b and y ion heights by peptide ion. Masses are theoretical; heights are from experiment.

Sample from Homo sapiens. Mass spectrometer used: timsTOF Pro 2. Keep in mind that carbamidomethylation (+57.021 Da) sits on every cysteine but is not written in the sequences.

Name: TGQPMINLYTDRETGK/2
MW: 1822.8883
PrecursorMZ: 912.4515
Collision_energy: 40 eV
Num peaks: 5
590.326 100 y5
628.312 80 b6
806.400 46 y7
969.464 74 y8
1082.548 73 y9

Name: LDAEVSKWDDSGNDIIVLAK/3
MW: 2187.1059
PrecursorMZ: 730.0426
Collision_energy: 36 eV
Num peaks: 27
300.155 60 b3
331.234 30 y3
429.198 89 b4
430.302 51 y4
443.274 57 y8++
528.266 37 b5
543.386 42 y5
580.267 50 b10++
623.783 34 b11++
656.471 100 y6
723.367 69 y13++
743.393 44 b7
766.829 46 b14++
771.497 62 y7
830.931 37 y15++
880.465 30 y16++
885.540 48 y8
929.447 52 b17++
929.473 46 b8
942.562 23 y9
944.986 43 y17++
980.505 44 y18++
1029.594 24 y10
1038.018 54 y19++
1044.500 30 b9
1303.580 18 b12
1445.727 24 y13

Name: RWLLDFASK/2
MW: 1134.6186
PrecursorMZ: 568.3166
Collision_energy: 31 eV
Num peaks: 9
452.250 69 y4
456.272 66 b3
567.277 66 y5
569.356 91 b4
680.361 21 y6
684.383 72 b5
831.451 100 b6
902.488 81 b7
989.520 38 b8

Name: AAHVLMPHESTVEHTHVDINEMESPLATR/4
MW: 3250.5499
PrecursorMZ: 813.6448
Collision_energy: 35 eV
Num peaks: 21
140.574 4 b3++
280.140 93 b3
379.209 58 b4
460.288 63 y4
493.747 94 b9++
557.341 32 y5
574.274 87 y10++
587.787 37 b11++
644.373 75 y6
720.386 4 b7
773.415 100 y7
856.917 41 y15++
904.456 46 y8
1033.498 38 y9
1090.026 48 y19++
1133.542 50 y20++
1147.541 47 y10
1198.063 74 y21++
1260.625 31 y11
1304.600 20 b23++
1375.652 30 y12

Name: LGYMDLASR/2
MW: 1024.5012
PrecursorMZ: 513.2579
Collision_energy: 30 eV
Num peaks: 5
334.176 56 b3
446.272 90 y4
561.299 100 y5
692.340 81 y6
912.424 52 y8

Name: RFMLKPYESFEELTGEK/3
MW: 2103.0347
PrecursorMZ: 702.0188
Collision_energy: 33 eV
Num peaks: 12
548.301 41 b4
650.331 88 b10++
676.396 52 b5
714.830 100 y12++
779.374 58 b12++
805.394 64 y7
835.916 86 b13++
914.951 69 b15++
952.462 19 y8
1039.494 86 y9
1168.537 35 y10
1428.698 26 b11

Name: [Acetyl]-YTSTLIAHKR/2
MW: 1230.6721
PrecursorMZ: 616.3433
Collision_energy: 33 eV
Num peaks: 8
440.273 100 y3
495.209 46 b4
511.310 51 y4
608.293 57 b5
624.394 53 y5
721.377 37 b6
737.478 36 y6
792.414 43 b7

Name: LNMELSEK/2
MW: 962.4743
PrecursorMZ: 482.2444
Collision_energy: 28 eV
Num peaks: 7
359.175 35 b3
363.187 66 y3
476.271 95 y4
605.314 39 y5
688.333 22 b6
736.355 100 y6
850.398 51 y7

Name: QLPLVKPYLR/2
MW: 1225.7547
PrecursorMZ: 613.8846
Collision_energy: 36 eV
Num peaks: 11
242.150 26 b2
339.203 14 b3
452.287 19 b4
548.319 100 y4
551.355 13 b5
676.414 32 y5
775.482 22 y6
776.503 37 b7
888.567 27 y7
985.619 94 y8
1098.703 12 y9

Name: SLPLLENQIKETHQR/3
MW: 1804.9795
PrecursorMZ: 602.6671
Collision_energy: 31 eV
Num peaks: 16
271.146 97 y4++
303.178 39 y2
335.667 62 y5++
456.257 100 y7++
524.344 53 b5
541.284 43 y4
577.307 64 y9++
641.829 68 y10++
670.327 45 y5
698.371 90 y11++
754.913 67 y12++
798.422 61 y6
803.439 91 y13++
911.506 34 y7
1039.564 57 y8
1153.607 24 y9

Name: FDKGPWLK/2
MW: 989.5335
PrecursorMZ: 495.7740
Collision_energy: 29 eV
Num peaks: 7
260.197 77 y2
263.103 89 b2
600.350 100 y5
728.445 92 y6
731.351 53 b6
843.472 70 y7
844.435 34 b7

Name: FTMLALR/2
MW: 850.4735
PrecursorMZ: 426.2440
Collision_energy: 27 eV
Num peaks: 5
359.240 73 y3
380.164 52 b3
472.324 75 y4
603.365 100 y5
704.412 87 y6